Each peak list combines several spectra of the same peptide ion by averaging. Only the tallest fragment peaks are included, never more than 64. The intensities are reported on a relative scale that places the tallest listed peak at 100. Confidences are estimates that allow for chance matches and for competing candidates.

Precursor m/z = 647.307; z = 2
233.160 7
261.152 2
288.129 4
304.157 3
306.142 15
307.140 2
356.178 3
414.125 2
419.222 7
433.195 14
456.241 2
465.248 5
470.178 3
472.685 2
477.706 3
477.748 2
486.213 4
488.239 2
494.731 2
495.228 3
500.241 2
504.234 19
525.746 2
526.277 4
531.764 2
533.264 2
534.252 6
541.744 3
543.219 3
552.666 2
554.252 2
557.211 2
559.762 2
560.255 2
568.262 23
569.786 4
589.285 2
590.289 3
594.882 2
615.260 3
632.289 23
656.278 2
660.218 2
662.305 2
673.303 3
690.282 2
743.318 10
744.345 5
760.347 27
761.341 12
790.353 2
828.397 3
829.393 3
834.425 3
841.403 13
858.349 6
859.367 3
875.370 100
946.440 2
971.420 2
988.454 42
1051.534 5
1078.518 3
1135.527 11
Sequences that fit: {"SAFIDQQAEER": "99%"}
Formula: C54H84N16O21
Bonds covered: 8 of 10
Stretches of unproven order: S1-A2, E10-R11
Peak labels: {"internal FI-CO": 233.160, "internal FI": 261.152, "b3-H2O": 288.129, "y2": 304.157, "b3": 306.142, "b4": 419.222, "y3": 433.195, "y8^2": 494.731, "y4": 504.234, "b5": 534.252, "y9^2": 568.262, "y5-NH3": 615.260, "y5": 632.289, "b6": 662.305, "y6-NH3": 743.318, "y6": 760.347, "y6 M+1": 761.341, "b7": 790.353, "y7-NH3": 858.349, "y7-NH3 M+1": 859.367, "y7": 875.370, "y8-NH3": 971.420, "y8": 988.454, "y9": 1135.527}

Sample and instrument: Biological source: Zea mays. Fragmentation used: CID.